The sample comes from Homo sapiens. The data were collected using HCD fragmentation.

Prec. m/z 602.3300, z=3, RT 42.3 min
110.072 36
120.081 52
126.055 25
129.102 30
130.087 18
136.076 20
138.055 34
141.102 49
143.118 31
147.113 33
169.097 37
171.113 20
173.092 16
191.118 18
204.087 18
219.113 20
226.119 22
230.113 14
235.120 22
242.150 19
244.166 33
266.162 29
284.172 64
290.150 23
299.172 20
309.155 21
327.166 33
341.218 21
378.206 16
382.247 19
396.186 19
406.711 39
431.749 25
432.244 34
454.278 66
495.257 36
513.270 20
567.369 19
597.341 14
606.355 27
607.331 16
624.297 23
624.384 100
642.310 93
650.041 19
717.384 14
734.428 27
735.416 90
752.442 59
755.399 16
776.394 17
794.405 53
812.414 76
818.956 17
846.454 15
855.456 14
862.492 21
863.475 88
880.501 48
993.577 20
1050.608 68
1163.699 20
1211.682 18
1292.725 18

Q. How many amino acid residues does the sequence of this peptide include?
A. Number of residues: 18.

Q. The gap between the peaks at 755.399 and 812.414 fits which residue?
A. A difference of 57.015 is observed; it matches glycine (G), residue mass 57.021.

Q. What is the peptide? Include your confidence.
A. PAGTSVELGLQQGIGLHK, 0.90

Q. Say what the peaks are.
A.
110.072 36 imm. H
120.081 52 ?
126.055 25 ?
129.102 30 y1-18
130.087 18 y1-17
136.076 20 ?
138.055 34 ?
141.102 49 a2
143.118 31 internal LG-28
147.113 33 y1
169.097 37 b2
171.113 20 internal LG
173.092 16 ?
191.118 18 ?
204.087 18 ?
219.113 20 ?
226.119 22 b3
230.113 14 internal AGT
235.120 22 ?
242.150 19 internal LQ
244.166 33 ?
266.162 29 y2-18
284.172 64 y2
290.150 23 ?
299.172 20 a4
309.155 21 b4-18
327.166 33 b4
341.218 21 internal GIGL
378.206 16 ?
382.247 19 ?
396.186 19 b5-18
406.711 39 ?
431.749 25 ?
432.244 34 y8-17(2+)
454.278 66 y4
495.257 36 b6-18
513.270 20 b6
567.369 19 ?
597.341 14 ?
606.355 27 ?
607.331 16 ?
624.297 23 b7-18
624.384 100 y6
642.310 93 b7
650.041 19 ?
717.384 14 ?
734.428 27 ?
735.416 90 y7-17
752.442 59 y7
755.399 16 b8
776.394 17 ?
794.405 53 b9-18
812.414 76 b9
818.956 17 y16(2+)
846.454 15 ?
855.456 14 ?
862.492 21 ?
863.475 88 y8-17
880.501 48 y8
993.577 20 y9
1050.608 68 y10
1163.699 20 y11
1211.682 18 ?
1292.725 18 y12

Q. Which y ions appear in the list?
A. y1, y2, y4, y6, y7, y8, y9, y10, y11, y12 and y16.

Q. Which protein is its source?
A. Ataxin-1 (ATXN1, P54253), residues 62 to 79.

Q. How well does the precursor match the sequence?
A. The calculated m/z comes out at 602.3354, for an error of -8.9 ppm.

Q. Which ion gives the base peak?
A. Assignment for m/z 624.384: y6, i.e. the last 6 residues (GIGLHK), charge 1+.